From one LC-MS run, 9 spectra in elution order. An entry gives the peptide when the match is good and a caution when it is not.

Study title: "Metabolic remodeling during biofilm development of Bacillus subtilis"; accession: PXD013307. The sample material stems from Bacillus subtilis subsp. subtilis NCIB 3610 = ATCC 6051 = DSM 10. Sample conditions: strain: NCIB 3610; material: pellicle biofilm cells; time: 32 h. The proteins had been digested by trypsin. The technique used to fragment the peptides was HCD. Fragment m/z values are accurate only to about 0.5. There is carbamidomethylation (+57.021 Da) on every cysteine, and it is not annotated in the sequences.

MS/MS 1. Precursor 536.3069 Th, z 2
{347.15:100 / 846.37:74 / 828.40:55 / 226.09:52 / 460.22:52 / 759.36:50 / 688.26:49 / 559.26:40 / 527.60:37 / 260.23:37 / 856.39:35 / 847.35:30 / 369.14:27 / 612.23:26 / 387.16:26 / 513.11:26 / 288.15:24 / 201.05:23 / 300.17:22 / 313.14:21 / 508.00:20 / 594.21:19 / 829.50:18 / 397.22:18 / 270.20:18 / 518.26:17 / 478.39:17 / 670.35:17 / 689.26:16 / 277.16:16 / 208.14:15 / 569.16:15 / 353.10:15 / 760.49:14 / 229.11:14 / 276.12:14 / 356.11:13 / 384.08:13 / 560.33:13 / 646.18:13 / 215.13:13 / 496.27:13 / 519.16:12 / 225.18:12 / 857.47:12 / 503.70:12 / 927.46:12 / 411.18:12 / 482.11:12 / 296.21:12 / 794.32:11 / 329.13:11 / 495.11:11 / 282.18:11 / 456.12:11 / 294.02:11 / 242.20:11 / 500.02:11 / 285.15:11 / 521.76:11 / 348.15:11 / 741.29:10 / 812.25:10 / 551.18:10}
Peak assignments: 260.23 y2 | 347.15 y3 | 460.22 y4 | 559.26 y5 | 688.26 y6 | 759.36 y7 | 846.37 y8 | 226.09 b3 | 313.14 b4 | 384.08 b5 | 513.11 b6 | 612.23 b7 | 812.25 b9 | 329.13 y3-H2O | 670.35 y6-H2O | 927.46 y9-H2O | 495.11 b6-H2O | 594.21 b7-H2O | 794.32 b9-H2O | 285.15 a4 | 527.60 precursor-H2O^2 | 560.33 y5 13C | 689.26 y6 13C | 760.49 y7 13C | 847.35 y8 13C
Suggested sequence: GS[Dehydrated]VSAEVISLK (prob. 75%) / GSVS[Dehydrated]AEVISLK (prob. 10%) / none of these (prob. 15%)

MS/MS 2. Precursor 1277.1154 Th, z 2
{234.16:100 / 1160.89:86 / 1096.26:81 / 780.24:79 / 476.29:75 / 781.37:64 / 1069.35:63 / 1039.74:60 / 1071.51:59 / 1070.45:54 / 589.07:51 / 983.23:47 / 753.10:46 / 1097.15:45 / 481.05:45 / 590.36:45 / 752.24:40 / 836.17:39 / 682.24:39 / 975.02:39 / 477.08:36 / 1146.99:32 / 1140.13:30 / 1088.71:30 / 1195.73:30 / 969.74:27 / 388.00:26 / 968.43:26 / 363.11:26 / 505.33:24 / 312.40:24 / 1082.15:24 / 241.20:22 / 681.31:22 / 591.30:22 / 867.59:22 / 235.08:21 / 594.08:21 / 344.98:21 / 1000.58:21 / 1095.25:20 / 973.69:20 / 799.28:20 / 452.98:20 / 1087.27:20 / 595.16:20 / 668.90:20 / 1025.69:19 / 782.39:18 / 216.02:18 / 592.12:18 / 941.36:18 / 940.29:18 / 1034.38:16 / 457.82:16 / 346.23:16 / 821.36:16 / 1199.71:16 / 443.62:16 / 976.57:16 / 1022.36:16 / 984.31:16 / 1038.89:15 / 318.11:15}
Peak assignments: 234.16 y2 | 363.11 y3 | 476.29 y4 | 589.07 y5 | 752.24 y6 | 1069.35 y9 | 681.31 b5 | 780.24 b6 | 968.43 b8 | 1096.26 b9 | 216.02 y2-H2O | 344.98 y3-H2O | 940.29 a8 | 1070.45 y9 13C | 1097.15 b9 13C
Suggested sequence: TREYMVSTKEEEPGYYLLESK as its M+1 isotope (prob. 99%)
Calculated monoisotopic mass: 2551.2152 Da
Backbone bonds with an ion: 10 of 20

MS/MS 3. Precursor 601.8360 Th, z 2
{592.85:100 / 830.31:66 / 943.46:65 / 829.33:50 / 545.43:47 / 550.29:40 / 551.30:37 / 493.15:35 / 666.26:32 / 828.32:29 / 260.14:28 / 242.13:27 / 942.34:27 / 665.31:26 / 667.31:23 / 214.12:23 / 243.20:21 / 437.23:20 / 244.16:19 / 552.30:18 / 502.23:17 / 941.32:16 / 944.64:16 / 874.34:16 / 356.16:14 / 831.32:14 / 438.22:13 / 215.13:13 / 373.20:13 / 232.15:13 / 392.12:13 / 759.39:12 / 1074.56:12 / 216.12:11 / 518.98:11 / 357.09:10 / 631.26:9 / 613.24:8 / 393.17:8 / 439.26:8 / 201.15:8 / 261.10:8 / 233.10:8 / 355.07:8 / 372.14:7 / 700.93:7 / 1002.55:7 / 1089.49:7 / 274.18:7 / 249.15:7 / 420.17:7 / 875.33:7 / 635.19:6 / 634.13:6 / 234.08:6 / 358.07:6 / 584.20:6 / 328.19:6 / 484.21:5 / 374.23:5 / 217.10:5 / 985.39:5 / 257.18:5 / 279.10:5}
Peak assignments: 260.14 y2 | 373.20 y3 | 502.23 y4 | 631.26 y5 | 759.39 y6 | 874.34 y7 | 1002.55 y8 | 1089.49 y9 | 545.43 y9^2 | 201.15 b2 | 830.31 b7 | 943.46 b8 | 242.13 y2-H2O | 356.16 y3-NH3 | 484.21 y4-H2O | 613.24 y5-H2O | 985.39 y8-NH3 | 592.85 precursor-H2O^2 | 831.32 b7 13C | 875.33 y7 13C | 944.64 b8 13C
Suggested sequence: LSQDKEELLK (prob. 99%)
Calculated monoisotopic mass: 1201.6554 Da
Mass error: +1.7 ppm
Backbone bonds with an ion: 8 of 9
Specificity: one end was not made by the enzyme

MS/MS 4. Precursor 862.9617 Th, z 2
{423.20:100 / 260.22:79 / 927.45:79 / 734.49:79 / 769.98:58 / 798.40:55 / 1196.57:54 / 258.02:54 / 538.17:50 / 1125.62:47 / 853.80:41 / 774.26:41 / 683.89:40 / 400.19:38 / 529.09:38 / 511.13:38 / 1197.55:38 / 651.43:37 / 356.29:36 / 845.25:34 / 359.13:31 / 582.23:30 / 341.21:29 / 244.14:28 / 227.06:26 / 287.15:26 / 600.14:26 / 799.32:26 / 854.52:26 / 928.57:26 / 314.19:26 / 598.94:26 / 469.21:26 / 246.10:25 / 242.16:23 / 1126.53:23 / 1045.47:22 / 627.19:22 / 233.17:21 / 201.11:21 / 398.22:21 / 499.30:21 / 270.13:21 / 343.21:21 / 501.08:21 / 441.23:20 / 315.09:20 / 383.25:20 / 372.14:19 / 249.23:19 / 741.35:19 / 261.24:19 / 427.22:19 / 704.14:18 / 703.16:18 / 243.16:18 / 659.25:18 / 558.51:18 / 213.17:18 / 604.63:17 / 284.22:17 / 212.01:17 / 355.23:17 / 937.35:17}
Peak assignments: 260.22 y2 | 423.20 y3 | 538.17 y4 | 651.43 y5 | 927.45 y7 | 1125.62 y8 | 1196.57 y9 | 598.94 y9^2 | 683.89 y11^2 | 734.49 y12^2 | 769.98 y13^2 | 258.02 b3 | 359.13 b4 | 529.09 b6 | 600.14 b7 | 242.16 y2-H2O | 398.22 b5-H2O | 511.13 b6-H2O | 582.23 b7-H2O | 798.40 y6 or b8 | 853.80 precursor-H2O^2 | 928.57 y7 13C | 1126.53 y8 13C | 1197.55 y9 13C
Suggested sequence: GEATGLAK[Butyryl]EFLDYLK (prob. 90%)
Calculated monoisotopic mass: 1723.9033 Da
Mass error: +3.2 ppm
Backbone bonds with an ion: 10 of 14

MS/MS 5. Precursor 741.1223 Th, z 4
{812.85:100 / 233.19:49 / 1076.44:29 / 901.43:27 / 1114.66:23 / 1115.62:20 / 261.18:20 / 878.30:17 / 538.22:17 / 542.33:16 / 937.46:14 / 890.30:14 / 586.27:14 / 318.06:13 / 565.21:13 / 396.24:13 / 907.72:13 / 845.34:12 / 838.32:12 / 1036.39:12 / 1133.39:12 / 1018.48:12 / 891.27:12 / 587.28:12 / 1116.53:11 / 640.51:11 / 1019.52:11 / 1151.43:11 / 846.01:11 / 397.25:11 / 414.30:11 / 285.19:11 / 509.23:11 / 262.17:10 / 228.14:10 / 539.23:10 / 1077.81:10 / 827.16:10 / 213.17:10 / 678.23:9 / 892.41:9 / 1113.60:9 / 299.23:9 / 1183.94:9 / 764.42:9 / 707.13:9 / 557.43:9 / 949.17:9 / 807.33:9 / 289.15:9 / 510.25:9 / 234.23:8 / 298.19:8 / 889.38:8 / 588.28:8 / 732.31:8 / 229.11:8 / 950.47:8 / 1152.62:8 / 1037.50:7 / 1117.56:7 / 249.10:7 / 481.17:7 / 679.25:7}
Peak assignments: 289.15 y2 | 565.21 y4 | 678.23 y5 | 807.33 y6 | 878.30 y7 | 1036.39 y9 | 1151.43 y10 | 640.51 y11^2 | 732.31 y13^2 | 845.34 y15^2 | 1076.44 y19^2 | 838.32 y22^3 | 261.18 b2 | 1077.81 b20^2 | 233.19 a2 | 1018.48 y18^2 or y9-H2O | 1037.50 y9 13C | 1152.62 y10 13C
Suggested sequence: IFTSFTLDMSKPEAIKDSAAELFENR as its M+1 isotope (prob. 99%)
Calculated monoisotopic mass: 2959.4637 Da
Backbone bonds with an ion: 13 of 25

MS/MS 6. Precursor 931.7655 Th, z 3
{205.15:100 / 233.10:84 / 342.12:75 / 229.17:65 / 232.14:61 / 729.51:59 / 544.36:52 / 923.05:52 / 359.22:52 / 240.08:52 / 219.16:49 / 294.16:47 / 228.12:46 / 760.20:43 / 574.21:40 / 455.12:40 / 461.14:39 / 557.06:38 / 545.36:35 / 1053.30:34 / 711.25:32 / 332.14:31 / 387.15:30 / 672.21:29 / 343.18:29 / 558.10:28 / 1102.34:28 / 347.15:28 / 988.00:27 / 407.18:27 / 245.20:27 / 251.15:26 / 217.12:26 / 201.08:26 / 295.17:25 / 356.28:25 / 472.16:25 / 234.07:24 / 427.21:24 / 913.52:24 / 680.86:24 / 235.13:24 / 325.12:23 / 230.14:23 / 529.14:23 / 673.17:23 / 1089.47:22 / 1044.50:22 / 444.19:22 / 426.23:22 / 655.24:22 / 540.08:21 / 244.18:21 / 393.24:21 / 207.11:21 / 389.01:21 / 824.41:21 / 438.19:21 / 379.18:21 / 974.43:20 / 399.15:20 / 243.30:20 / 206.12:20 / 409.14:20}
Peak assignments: 232.14 y2 | 347.15 y3 | 461.14 y4 | 574.21 y5 | 711.25 y6 | 356.28 y6^2 | 824.41 y7 | 1102.34 y9 | 680.86 y11^2 | 729.51 y12^2 | 219.16 b2 | 332.14 b3 | 913.52 y16-H2O^2 | 201.08 b2-H2O
Suggested sequence: FALSDWTEPAAFPEEYDLHINN[Deamidated]GR (prob. 40%) / none of these (prob. 60%)

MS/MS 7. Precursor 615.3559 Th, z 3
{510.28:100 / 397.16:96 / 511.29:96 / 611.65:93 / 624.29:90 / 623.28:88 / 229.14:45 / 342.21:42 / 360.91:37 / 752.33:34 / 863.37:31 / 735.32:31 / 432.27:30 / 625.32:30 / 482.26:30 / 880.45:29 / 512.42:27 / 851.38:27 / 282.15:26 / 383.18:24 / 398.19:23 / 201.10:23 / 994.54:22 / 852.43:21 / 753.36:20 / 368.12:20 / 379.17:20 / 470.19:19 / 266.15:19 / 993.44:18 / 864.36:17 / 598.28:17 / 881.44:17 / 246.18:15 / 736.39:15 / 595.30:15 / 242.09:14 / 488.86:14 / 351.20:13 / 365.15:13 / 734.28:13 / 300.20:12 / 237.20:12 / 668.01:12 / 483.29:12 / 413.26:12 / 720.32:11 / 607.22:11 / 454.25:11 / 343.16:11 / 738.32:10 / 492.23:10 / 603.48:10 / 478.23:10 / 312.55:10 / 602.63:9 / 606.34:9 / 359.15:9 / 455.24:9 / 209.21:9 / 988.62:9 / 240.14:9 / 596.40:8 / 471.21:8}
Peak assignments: 246.18 y2 | 383.18 y3 | 454.25 y4 | 511.29 y5 | 624.29 y6 | 752.33 y7 | 880.45 y8 | 993.44 y9 | 611.65 y11^2 | 668.01 y12^2 | 282.15 b3 | 397.16 b4 | 510.28 b5 | 623.28 b6 | 720.32 b7 | 851.38 b8 | 229.14 y2-NH3 | 365.15 y3-H2O | 735.32 y7-NH3 | 379.17 b4-H2O | 492.23 b5-H2O | 482.26 a5 | 595.30 a6 | 398.19 b4 13C | 512.42 y5 13C | 625.32 y6 13C | 736.39 y7-NH3 13C | 753.36 y7 13C | 881.44 y8 13C
Suggested sequence: PALDIIPMLQQLGAHVK (prob. 99%)
Calculated monoisotopic mass: 1843.0390 Da
Mass error: +3.7 ppm
Backbone bonds with an ion: 13 of 16
Specificity: one end was not made by the enzyme

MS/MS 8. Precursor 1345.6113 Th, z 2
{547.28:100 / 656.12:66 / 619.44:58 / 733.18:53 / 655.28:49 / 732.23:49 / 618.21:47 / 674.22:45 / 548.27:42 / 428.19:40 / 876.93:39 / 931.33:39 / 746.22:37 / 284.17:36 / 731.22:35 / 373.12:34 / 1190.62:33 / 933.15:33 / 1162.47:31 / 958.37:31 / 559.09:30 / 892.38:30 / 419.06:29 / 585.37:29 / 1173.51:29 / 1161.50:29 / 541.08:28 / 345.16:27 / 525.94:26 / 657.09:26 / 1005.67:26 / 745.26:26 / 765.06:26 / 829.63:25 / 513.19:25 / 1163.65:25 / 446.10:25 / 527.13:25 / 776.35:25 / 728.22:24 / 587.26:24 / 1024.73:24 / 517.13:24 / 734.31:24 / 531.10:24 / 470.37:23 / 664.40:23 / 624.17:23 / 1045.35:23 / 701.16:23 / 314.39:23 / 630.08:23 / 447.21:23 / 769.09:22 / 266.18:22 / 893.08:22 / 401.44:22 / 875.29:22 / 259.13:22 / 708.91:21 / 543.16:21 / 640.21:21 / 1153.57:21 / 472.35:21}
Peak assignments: 284.17 y2 | 655.28 y5 | 931.33 y7 | 1161.50 y9 | 446.10 b5 | 559.09 b6 | 674.22 b7 | 745.26 b8 | 892.38 b9 | 266.18 y2-H2O | 428.19 b5-H2O | 656.12 b7-H2O | 657.09 b7-H2O 13C
Suggested sequence: TGGDDLDAFMENVYTEYIEELHK as its M+1 isotope (prob. 98%)
Calculated monoisotopic mass: 2688.1901 Da
Backbone bonds with an ion: 9 of 22

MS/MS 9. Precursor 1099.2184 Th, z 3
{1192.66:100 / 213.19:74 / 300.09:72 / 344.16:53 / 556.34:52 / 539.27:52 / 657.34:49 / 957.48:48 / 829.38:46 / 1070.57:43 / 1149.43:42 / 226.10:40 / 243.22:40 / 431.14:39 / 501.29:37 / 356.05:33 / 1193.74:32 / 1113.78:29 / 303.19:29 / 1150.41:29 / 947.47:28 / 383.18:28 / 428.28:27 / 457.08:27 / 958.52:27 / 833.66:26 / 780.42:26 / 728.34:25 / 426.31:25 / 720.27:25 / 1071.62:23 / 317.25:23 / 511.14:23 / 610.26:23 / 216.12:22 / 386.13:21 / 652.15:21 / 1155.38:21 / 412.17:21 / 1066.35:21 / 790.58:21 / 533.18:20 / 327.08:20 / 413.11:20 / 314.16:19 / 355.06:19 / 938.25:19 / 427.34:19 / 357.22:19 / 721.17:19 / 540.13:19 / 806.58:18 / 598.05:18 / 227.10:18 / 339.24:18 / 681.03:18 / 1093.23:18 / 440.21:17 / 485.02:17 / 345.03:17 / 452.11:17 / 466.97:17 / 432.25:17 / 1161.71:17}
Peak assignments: 303.19 y2 | 432.25 y3 | 720.27 y5 | 947.47 y7 | 1161.71 y9 | 1113.78 y18^2 | 1149.43 y19^2 | 1192.66 y20^2 | 213.19 b2 | 314.16 b3 | 428.28 b4 | 556.34 b5 | 539.27 b5-NH3 | 780.42 b7-H2O | 1093.23 precursor-H2O^3 | 540.13 b5-NH3 13C
Suggested sequence: LVTNQIELSAYELENMLDGTLNLCQEKR as its M+1 isotope (prob. 95%)
Calculated monoisotopic mass: 3293.6272 Da
Backbone bonds with an ion: 12 of 27